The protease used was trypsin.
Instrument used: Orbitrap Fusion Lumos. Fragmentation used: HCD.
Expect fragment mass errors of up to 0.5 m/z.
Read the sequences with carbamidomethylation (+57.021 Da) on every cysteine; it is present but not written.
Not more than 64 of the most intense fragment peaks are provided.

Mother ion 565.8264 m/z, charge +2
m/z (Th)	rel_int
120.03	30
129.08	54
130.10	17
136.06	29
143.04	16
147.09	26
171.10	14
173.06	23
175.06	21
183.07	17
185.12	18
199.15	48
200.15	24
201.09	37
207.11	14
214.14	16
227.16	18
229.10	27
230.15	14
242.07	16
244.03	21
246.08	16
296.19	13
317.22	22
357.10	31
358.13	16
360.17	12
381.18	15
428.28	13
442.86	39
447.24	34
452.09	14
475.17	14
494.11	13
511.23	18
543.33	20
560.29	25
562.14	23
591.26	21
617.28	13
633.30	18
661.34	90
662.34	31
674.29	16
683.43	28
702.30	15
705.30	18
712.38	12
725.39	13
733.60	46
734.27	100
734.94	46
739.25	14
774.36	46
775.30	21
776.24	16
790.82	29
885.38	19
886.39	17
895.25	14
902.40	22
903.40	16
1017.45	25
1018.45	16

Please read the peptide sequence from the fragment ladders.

Precursor neutral mass is 1129.638 Da (m/z 565.8264, charge state 2+).

For the y series, read from the C-terminus and start from water plus a proton (19.018):
y1 147.09: +128.07 = K/Q
y2 246.08: +98.99 = V
y3 360.17: +114.09 = N
y4 447.24: +87.07 = S
y5 560.29: +113.05 = L/I
y6 661.34: +101.05 = T
y7 774.36: +113.02 = L/I
y8 902.40: +128.04 = K/Q
y9 1017.45: +115.05 = D
Spacing between the final y ion and MH+: 113.20 = L/I

b fragments, read from the N-terminus, starting with one proton (1.007):
b2 229.10: +228.09 = perhaps D + L/I, or E + V, or M + P, or N + N (order unknown)
b3 357.10: +128.00 = K/Q
b 885.38: +528.28 = residues not identified by this step
How far from the last b ion to MH+ minus water? 227.25 = perhaps A + R, or K/Q + V, or L/I + N (order unknown)

The matching sequence is LDQLTLSNVK, which has a calculated mass of 1129.634 Da. The ladders do not distinguish L from I or K from Q.

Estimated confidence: 0.99
Identified fragments:
y1-18: 129.08
y1: 147.09
a2: 201.09
b2: 229.10
y2: 246.08
b3: 357.10
y3: 360.17
y4: 447.24
y5: 560.29
y6: 661.34
y6 isotope: 662.34
y7: 774.36
y7 isotope: 775.30
b8: 885.38
y8: 902.40
y8 isotope: 903.40
y9: 1017.45
y9 isotope: 1018.45